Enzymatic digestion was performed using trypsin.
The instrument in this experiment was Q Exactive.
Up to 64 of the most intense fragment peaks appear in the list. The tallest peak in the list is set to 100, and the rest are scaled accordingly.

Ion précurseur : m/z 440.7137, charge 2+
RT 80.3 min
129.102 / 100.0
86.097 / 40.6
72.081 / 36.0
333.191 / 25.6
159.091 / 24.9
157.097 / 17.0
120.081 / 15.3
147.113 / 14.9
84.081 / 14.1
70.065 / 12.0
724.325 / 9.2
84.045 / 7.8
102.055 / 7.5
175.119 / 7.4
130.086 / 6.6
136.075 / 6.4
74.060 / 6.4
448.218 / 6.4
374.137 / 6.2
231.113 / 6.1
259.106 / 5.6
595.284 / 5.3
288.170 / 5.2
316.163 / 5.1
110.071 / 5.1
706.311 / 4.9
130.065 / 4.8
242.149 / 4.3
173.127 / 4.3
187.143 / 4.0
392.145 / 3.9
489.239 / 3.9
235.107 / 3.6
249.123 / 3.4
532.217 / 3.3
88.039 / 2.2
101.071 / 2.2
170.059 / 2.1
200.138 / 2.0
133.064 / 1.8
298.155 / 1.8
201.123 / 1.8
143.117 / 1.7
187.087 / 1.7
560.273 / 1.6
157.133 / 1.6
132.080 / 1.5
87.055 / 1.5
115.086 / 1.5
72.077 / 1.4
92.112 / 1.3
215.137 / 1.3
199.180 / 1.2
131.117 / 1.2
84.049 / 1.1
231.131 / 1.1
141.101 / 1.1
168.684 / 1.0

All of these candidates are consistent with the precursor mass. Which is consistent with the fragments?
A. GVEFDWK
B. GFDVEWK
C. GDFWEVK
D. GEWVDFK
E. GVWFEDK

A. b and y ions matched to peaks: 6 for A, 2 for B, 1 for C, 1 for D and 3 for E.

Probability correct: 98%
Fragment matches: 147.113 is y(1) +K, 333.191 is y(2) +W, 448.218 is y(3) +D, 595.284 is y(4) +F, 724.325 is y(5) +E, 157.097 is b(2) +GV, 130.086 is y(1)-NH3, 316.163 is y(2)-NH3, 706.311 is y(5)-H2O, 129.102 is a(2), 392.145 is internal-EFD, 72.081 is immonium V, 84.045 is immonium E-H2O, 84.081 is immonium K-NH3, 88.039 is immonium D, 102.055 is immonium E, 120.081 is immonium F, 159.091 is immonium W